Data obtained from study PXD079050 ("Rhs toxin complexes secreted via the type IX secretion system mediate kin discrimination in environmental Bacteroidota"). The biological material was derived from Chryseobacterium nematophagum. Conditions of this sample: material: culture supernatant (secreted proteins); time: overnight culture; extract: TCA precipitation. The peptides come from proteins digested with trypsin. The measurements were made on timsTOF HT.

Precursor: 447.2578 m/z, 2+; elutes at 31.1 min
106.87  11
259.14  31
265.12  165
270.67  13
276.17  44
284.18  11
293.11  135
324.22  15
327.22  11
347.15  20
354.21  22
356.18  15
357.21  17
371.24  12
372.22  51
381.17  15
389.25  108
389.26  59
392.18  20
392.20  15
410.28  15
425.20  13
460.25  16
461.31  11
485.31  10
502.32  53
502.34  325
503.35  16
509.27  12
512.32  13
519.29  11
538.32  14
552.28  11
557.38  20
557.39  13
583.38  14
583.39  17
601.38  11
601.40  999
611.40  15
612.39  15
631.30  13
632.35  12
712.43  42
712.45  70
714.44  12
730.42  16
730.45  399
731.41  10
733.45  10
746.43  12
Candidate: YEVLLTR 0.50 / YEVILTR 0.50
Peak labels for the first candidate:
m/z 601.40: y5
m/z 730.45: y6
m/z 502.34: y4
m/z 265.12: a2
m/z 293.11: b2
m/z 389.25: y3
m/z 372.22: y3-17
m/z 276.17: y2
m/z 712.43: y6-18
m/z 259.14: y2-17
m/z 392.18: b3
m/z 357.21: y6-17^2+
m/z 583.39: y5-18
m/z 371.24: y3-18
m/z 485.31: y4-17